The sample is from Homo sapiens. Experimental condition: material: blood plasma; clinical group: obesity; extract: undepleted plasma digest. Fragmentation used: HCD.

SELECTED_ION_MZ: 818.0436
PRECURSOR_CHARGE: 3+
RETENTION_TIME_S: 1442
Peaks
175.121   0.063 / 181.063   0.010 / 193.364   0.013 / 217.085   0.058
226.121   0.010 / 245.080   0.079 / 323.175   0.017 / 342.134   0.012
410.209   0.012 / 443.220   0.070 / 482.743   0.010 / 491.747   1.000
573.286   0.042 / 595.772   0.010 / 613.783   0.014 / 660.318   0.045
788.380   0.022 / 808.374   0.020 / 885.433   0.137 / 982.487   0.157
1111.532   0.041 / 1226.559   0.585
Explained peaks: 175.12 [y1 +R], 573.29 [y4 +PWD], 660.32 [y5 +S], 788.38 [y6 +Q], 885.43 [y7 +P], 443.22 [y7(2+)], 982.49 [y8 +P], 491.75 [y8(2+)], 1111.53 [y9 +E], 1226.56 [y10 +D], 613.78 [y10(2+)], 482.74 [y8-H2O(2+)], 217.09 [int. DE-CO], 226.12 [int. PQ], 245.08 [int. DE], 323.18 [int. PPQ], 342.13 [int. DEP], 410.21 [int. PPQS]
Putative IDs:
1) GSQARHFWQQDEPPQSPWDR (probable)
Theoretical neutral mass: 2451.1105 Da
Precursor mass error: -0.6 ppm
Share of listed intensity explained: 98%
Cleavages seen: 8 of 19
Taxon: Homo sapiens
Order not fixed by the main ion series: G1-Q10, P17-D19